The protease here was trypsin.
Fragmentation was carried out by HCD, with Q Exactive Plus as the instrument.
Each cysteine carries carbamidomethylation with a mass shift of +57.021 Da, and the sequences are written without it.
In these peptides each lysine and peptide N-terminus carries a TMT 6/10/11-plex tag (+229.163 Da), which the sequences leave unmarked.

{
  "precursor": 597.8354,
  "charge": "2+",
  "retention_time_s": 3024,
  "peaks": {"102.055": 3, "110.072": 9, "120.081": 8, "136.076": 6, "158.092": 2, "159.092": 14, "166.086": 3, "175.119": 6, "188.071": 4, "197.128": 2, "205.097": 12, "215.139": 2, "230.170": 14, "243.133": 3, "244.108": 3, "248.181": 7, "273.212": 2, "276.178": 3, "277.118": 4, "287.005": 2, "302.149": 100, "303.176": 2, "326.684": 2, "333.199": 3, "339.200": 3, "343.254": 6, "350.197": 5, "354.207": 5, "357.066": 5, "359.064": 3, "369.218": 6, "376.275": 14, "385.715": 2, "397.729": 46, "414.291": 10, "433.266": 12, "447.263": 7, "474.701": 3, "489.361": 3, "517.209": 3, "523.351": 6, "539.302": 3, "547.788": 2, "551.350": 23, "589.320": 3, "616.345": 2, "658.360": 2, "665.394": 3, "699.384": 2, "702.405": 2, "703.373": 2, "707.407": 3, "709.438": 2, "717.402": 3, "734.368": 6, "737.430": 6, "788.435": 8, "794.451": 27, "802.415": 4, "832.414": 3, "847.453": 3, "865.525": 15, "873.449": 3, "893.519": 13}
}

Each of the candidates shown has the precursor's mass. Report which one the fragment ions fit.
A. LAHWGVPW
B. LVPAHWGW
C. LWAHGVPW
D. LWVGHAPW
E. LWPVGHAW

Which one? A, LAHWGVPW.

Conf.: 99%
Assigned peaks:
m/z 205.10: y1
m/z 302.15: y2
m/z 343.25: b1
m/z 414.29: b2
m/z 551.35: b3
m/z 737.43: b4
m/z 369.22: b4^2
m/z 794.45: b5
m/z 397.73: b5^2
m/z 893.52: b6
m/z 447.26: b6^2
m/z 523.35: a3
m/z 709.44: a4
m/z 865.53: a6
m/z 589.32: prec-17^2
m/z 197.13: internal VP
m/z 244.11: internal WG
m/z 110.07: immonium H
m/z 159.09: immonium W
m/z 230.17: tag ion